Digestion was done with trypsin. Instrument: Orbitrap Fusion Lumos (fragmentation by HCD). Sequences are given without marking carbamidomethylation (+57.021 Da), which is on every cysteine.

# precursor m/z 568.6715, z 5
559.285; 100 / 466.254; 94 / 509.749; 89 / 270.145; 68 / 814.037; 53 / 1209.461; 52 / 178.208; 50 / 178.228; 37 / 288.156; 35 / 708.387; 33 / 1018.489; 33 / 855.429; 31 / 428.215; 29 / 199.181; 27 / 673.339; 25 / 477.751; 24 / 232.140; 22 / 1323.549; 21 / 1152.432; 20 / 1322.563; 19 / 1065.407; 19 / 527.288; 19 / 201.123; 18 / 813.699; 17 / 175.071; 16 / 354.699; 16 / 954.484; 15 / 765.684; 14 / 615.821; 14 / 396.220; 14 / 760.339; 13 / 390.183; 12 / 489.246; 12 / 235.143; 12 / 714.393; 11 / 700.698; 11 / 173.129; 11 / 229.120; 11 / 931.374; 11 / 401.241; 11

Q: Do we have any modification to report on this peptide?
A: Yes, the peptide bears oxidation on M18 and a diglycine remnant of ubiquitin on K19.

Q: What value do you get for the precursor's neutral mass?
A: Neutral mass = 5 × (m/z − 1.00728) = 2838.321 Da.

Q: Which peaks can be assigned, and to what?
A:
| m/z | ion |
|---|---|
| 232.140 | y2 |
| 466.254 | y4 |
| 708.387 | y5 |
| 354.699 | y5²⁺ |
| 855.429 | y6 |
| 428.215 | y6²⁺ |
| 1018.489 | y7 |
| 509.749 | y7²⁺ |
| 559.285 | y8²⁺ |
| 615.821 | y9²⁺ |
| 673.339 | y10²⁺ |
| 765.684 | y17³⁺ |
| 813.699 | y19³⁺ |
| 175.071 | b2 |
| 288.156 | b3 |
| 401.241 | b4 |
| 396.220 | y6-CH4SO²⁺ |
| 477.751 | y7-CH4SO²⁺ |
| 270.145 | b3-H2O |
| 527.288 | b6-H2O |
| 173.129 | int(SL-CO) |
| 201.123 | int(SL) |
| 229.120 | int(DI) |
| 390.183 | int(M[Oxidation]K[GG]) |

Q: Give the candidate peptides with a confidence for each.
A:
1. SSLLGSGDWHQYYDIVYM[Oxidation]K[GG]PHGR | firm